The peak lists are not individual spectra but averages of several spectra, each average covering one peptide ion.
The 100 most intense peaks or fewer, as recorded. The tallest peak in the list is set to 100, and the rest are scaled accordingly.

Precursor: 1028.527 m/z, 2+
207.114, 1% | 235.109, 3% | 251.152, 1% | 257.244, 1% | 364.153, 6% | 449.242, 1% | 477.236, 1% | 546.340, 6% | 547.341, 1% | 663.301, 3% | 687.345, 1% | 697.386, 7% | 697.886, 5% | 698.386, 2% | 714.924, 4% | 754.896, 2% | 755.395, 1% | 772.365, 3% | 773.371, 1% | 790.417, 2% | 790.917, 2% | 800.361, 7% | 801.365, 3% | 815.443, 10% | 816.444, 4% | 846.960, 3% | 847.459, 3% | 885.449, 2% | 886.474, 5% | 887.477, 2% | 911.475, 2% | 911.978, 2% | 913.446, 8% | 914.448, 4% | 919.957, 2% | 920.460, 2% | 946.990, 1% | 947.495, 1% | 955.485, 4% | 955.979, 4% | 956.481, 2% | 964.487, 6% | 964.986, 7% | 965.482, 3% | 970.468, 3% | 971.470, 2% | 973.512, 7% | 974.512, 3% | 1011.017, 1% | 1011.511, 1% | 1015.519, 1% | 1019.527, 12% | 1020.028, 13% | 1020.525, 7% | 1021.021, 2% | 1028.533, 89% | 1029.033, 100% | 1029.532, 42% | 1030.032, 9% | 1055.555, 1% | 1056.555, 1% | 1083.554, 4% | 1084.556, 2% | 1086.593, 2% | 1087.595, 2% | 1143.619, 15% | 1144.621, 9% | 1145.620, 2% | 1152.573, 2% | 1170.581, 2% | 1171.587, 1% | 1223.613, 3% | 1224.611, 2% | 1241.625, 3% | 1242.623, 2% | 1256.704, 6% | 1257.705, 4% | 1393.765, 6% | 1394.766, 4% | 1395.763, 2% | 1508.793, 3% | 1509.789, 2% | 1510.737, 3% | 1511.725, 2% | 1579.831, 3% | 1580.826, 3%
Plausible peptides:
1. YAEIADHLGLSAPGDRTAAK 99%
Modifications: none
Formula: C89H142N26O30
Theoretical neutral mass: 2055.0385 Da
Bonds covered: 14 of 19
Fragment matches:
207.11  a2
235.11  b2
251.15  internal HL
364.15  b3
449.24  a4
477.24  b4
546.34  y5
547.34  y5 13C
663.30  b6
697.39  y14^2
697.89  y14^2 13C
698.39  y14^2 13C2
754.90  y15^2
755.40  y15^2 13C
772.37  a7
773.37  a7 13C
790.42  y16^2
790.92  y16^2 13C
800.36  b7
801.37  b7 13C
815.44  y8
816.44  y8 13C
846.96  y17^2
847.46  y17^2 13C
885.45  a8
886.47  y9
887.48  y9 13C
911.48  y18^2
911.98  y18^2 13C
913.45  b8
914.45  b8 13C
919.96  b18^2
920.46  b18^2 13C
955.49  b19^2
955.98  b19^2 13C
956.48  b19^2 13C2
970.47  b9
971.47  b9 13C
973.51  y10
974.51  y10 13C
1019.53  precursor-H2O^2
1020.03  precursor-H2O^2 13C
1020.53  precursor-H2O^2 13C2
1021.02  precursor-H2O^2 13C3
1028.53  precursor^2
1029.03  precursor^2 13C
1029.53  precursor^2 13C2
1030.03  precursor^2 13C3
1055.56  a10
1056.56  a10 13C
1083.55  b10
1084.56  b10 13C
1086.59  y11
1087.60  y11 13C
1143.62  y12
1144.62  y12 13C
1145.62  y12 13C2
1152.57  b11-H2O
1170.58  b11
1171.59  b11 13C
1223.61  b12-H2O
1224.61  b12-H2O 13C
1241.63  b12
1242.62  b12 13C
1256.70  y13
1257.71  y13 13C
1393.77  y14
1394.77  y14 13C
1395.76  y14 13C2
1508.79  y15
1509.79  y15 13C
1510.74  b15
1511.73  b15 13C
1579.83  y16
1580.83  y16 13C

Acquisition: Sample organism: Escherichia coli. Fragmentation used: HCD.